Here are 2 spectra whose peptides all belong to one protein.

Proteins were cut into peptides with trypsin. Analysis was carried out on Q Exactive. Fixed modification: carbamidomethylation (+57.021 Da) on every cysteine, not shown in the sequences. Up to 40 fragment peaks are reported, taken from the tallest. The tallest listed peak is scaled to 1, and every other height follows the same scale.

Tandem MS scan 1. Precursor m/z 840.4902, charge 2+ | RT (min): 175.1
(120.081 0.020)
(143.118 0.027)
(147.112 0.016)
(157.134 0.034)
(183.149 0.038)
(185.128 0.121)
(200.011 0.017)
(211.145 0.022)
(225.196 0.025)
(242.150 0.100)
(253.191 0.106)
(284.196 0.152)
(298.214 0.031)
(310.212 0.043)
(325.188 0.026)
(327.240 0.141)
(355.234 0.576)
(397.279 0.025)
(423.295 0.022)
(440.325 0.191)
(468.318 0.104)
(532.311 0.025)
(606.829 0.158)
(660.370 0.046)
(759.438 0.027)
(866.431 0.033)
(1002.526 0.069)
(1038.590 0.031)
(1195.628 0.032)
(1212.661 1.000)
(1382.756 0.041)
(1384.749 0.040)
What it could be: {"LALGIPLNEVQNAVTK": "99%"}
What each peak is: [(147.112, "y1"), (157.134, "a2"), (183.149, "internal-IP-CO"), (185.128, "b2"), (211.145, "internal-IP"), (242.150, "internal-ALG"), (284.196, "internal-LGI"), (298.214, "b3"), (325.188, "internal-PLN"), (327.240, "a4"), (355.234, "b4"), (440.325, "a5"), (468.318, "b5"), (532.311, "y5"), (606.829, "y11++"), (660.370, "y6"), (759.438, "y7"), (1002.526, "y9"), (1195.628, "y11-NH3"), (1212.661, "y11"), (1382.756, "y13")]

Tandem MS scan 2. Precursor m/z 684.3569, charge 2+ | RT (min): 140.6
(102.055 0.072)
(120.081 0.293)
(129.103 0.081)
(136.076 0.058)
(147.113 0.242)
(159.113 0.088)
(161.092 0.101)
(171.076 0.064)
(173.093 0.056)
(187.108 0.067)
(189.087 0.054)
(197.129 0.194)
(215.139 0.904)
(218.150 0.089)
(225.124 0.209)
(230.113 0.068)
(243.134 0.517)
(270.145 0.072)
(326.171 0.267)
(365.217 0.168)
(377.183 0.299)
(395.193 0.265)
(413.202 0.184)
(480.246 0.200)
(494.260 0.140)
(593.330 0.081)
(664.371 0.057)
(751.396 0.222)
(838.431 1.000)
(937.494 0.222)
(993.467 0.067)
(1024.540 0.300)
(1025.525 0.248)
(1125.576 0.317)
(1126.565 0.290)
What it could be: {"ELTSVSSALDFAK": "99%"}
What each peak is: [(102.055, "a1"), (120.081, "F immonium"), (129.103, "y1-H2O"), (147.113, "y1"), (159.113, "internal-SV-CO"), (161.092, "internal-TS-CO"), (171.076, "internal-TS-H2O"), (187.108, "internal-SV"), (189.087, "internal-TS"), (215.139, "a2"), (218.150, "y2"), (225.124, "b2-H2O"), (243.134, "b2"), (326.171, "b3-H2O"), (365.217, "y3"), (413.202, "b4-H2O"), (480.246, "y4"), (593.330, "y5"), (664.371, "y6"), (751.396, "y7"), (838.431, "y8"), (937.494, "y9"), (1024.540, "y10"), (1125.576, "y11")]

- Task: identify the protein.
  Carbamoyl phosphate synthase arginine-specific large chain (THAPSDRAFT_40323, B8BZG0, Thalassiosira pseudonana).

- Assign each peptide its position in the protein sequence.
  LALGIPLNEVQNAVTK (719-734), ELTSVSSALDFAK (1082-1094).

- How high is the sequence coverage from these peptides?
  Out of 1485 residues, 29; that is 2%.